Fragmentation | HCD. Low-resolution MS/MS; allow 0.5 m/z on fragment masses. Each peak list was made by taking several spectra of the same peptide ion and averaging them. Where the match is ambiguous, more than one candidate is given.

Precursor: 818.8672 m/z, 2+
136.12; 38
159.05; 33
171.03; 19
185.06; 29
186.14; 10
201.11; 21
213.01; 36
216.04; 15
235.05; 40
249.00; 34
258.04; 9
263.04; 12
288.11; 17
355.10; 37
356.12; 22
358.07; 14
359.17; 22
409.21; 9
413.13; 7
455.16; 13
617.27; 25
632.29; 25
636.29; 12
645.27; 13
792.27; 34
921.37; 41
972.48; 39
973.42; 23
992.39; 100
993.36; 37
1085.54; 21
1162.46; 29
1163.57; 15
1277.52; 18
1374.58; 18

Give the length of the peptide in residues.
It has 15 residues.

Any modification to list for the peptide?
Yes, the following: carbamidomethylation on C9.

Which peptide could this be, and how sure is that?
DFPDGIAEC(+57.02)GTDALR (confident, 99%)

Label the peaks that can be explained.
992.39 y9 | 921.37 y8 | 235.05 a2 | 993.36 y9 iso1 | 792.27 y7 | 1162.46 y11 | 632.29 y6 | 617.27 a6 | 359.17 y3 | 1277.52 y12 | 1374.58 y13 | 288.11 y2 | 1163.57 y11 iso1 | 645.27 b6 | 263.04 b2